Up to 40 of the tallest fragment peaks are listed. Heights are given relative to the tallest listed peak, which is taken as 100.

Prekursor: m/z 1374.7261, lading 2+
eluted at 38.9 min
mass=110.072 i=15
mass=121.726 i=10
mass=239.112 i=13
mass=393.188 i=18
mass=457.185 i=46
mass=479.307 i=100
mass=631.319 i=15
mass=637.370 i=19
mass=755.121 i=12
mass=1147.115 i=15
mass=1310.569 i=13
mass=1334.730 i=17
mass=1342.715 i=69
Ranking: {"AM[Oxidation]HTPK[Label:13C(6)15N(2)]PAVGEEK[Label:13C(6)15N(2)]DINTFLGTPVQK[Label:13C(6)15N(2)]": "60%", "another sequence or form": "40%"}
Precursor neutral mass: 2747.438 Da
Interpreted peaks: imm H 110.072; internal HT 239.112; b4-CH4SO 393.188; b4 457.185; y4 479.307; y6 637.370

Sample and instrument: The biological source of the sample is Homo sapiens. Sample conditions: strain: HEK293T; material: nuclear extract pull-down; extract: mononucleosome pull-down, in-gel digest; bait: H2AK119ub1 mononucleosome and unmodified H2A mononucleosome mixed. Proteins were subjected to digestion with trypsin. How were the spectra acquired? On Q Exactive, using HCD.